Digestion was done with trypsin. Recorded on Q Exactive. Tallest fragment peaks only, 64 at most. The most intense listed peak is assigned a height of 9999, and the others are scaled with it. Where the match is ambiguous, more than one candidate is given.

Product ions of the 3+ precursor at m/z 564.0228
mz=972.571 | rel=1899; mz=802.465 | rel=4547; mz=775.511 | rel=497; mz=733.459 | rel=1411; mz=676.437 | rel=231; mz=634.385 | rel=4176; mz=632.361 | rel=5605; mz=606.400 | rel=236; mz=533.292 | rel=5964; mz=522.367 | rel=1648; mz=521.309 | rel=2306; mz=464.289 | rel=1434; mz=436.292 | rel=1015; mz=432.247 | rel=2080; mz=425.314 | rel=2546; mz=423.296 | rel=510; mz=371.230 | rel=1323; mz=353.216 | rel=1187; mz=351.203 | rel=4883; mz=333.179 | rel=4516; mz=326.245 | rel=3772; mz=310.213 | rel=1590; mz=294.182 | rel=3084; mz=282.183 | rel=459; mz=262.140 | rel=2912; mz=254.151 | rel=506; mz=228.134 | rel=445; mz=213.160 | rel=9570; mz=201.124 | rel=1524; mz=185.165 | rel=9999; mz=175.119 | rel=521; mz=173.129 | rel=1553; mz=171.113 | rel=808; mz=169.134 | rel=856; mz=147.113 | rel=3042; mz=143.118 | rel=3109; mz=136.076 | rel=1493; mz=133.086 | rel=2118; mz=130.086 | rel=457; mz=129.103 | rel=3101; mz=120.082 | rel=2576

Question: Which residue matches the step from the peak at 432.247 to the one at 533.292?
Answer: Between the peaks lies a gap of 101.045, matching threonine (T), for which the residue mass is 101.048.

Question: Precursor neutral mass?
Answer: That works out to 1689.047 Da: (m/z − 1.00728) × 3.

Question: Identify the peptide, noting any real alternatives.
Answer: LVLVPPVGLGIVTVADK (prob. 99%)

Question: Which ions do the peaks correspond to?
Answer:
| m/z | ion |
|---|---|
| 129.103 | y1-H2O |
| 130.086 | y1-NH3 |
| 143.118 | internal GL-CO |
| 147.113 | y1 |
| 171.113 | internal GL |
| 173.129 | internal VT-CO |
| 185.165 | a2 |
| 201.124 | internal VT |
| 213.160 | b2 |
| 228.134 | internal GLG |
| 254.151 | internal PVG |
| 262.140 | y2 |
| 294.182 | internal VPP |
| 310.213 | internal LVP |
| 326.245 | b3 |
| 333.179 | y3 |
| 351.203 | internal PPVG |
| 371.230 | internal GIVT |
| 425.314 | b4 |
| 432.247 | y4 |
| 464.289 | internal PPVGL |
| 521.309 | internal PPVGLG |
| 522.367 | b5 |
| 533.292 | y5 |
| 632.361 | y6 |
| 775.511 | b8 |
| 802.465 | y8 |
| 972.571 | y10 |

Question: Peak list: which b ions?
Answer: b2, b3, b4, b5 and b8.

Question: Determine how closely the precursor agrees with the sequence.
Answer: m/z calculated: 564.0220. Resulting error: +1.5 ppm.

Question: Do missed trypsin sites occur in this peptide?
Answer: No missed cleavages.